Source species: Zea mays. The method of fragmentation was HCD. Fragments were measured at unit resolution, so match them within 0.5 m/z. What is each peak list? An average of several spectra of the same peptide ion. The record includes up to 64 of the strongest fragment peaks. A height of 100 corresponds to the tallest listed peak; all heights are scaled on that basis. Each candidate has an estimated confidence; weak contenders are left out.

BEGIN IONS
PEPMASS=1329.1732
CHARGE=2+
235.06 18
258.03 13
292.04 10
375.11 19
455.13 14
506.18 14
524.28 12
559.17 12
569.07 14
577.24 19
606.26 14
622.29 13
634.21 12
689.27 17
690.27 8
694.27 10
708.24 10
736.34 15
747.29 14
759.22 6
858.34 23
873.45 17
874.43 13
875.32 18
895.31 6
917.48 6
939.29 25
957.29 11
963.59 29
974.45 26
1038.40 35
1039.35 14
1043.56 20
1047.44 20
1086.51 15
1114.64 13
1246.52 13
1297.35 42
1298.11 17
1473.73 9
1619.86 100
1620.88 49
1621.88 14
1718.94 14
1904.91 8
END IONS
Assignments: 375.11: y3 +VEK | 873.45: y8 | 1043.56: y10 +GI | 1114.64: y11 +A | 1619.86: y16 | 1718.94: y17 +V | 1904.91: y18 +W | 235.06: b2 +M[Oxidation]S | 292.04: b3 +G | 455.13: b4 +Y | 569.07: b5 +N | 939.29: b8 +ALW | 1038.40: b9 +V | 258.03: y2-H2O | 622.29: b6-H2O | 736.34: b7-NH3 | 1039.35: b9 iso1 | 1620.88: y16 iso1
Suggested sequence: M[Oxidation]SGYNALWVPGVDHAGIATQVVVEK
Estimated confidence: 90%
Calculated monoisotopic mass: 2656.3319 Da | Share of listed intensity explained: 50% | Backbone bonds with an ion: 11 of 24 | Residues the ladder does not order: M1-S2, A6-L7, P10-H14, G16-I17, A18-V22, V23-K25